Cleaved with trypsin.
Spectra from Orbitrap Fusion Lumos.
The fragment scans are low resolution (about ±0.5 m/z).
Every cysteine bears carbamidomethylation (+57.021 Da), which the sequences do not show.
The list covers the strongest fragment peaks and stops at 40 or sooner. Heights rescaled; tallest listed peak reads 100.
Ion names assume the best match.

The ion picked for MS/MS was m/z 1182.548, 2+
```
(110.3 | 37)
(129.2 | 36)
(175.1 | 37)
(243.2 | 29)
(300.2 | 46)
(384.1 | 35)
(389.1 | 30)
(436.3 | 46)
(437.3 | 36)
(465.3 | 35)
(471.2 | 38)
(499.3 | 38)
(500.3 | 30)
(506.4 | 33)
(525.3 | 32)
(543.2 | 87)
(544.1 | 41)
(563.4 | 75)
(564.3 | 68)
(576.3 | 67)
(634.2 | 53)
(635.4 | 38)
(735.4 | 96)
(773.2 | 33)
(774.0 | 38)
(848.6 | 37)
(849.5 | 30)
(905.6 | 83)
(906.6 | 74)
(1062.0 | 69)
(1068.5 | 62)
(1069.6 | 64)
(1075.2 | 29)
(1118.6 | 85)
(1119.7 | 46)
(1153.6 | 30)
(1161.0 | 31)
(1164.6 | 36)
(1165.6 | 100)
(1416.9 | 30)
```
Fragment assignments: no ion series assigned
Putative peptide: no confident match
Precursor neutral mass: 2363.081 Da